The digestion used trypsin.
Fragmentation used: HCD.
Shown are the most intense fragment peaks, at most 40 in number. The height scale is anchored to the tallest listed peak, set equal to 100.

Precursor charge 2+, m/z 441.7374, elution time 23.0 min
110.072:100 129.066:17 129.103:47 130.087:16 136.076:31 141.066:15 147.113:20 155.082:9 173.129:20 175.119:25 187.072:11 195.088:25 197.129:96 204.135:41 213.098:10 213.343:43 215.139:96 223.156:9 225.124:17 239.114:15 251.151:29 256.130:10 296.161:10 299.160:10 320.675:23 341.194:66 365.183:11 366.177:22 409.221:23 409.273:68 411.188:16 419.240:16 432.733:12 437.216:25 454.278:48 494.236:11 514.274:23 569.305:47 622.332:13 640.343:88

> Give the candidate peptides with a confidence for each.
ELADLHGK
Match confidence: 99%
Alternative assignments: -

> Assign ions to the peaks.
imm(H) at 110.072, a2 at 215.139, y6 at 640.343, y3 at 341.194, y4 at 454.278, y5 at 569.305, y1-H2O at 129.103, y2 at 204.135, internal LH at 251.151, internal HG at 195.088, internal ADLH at 437.216, y6++ at 320.675, internal DLH at 366.177, y1 at 147.113, b2-H2O at 225.124, b4-H2O at 411.188, y1-NH3 at 130.087, y6-H2O at 622.332, precursor-H2O++ at 432.733, internal AD at 187.072, b3-H2O at 296.161, internal LH-CO at 223.156

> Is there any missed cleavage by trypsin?
The peptide contains none.

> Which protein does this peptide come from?
5-aminolevulinate synthase, non-specific, mitochondrial (ALAS1, P13196, Homo sapiens), residues 296 to 303; number of other genes with the same peptide: 1.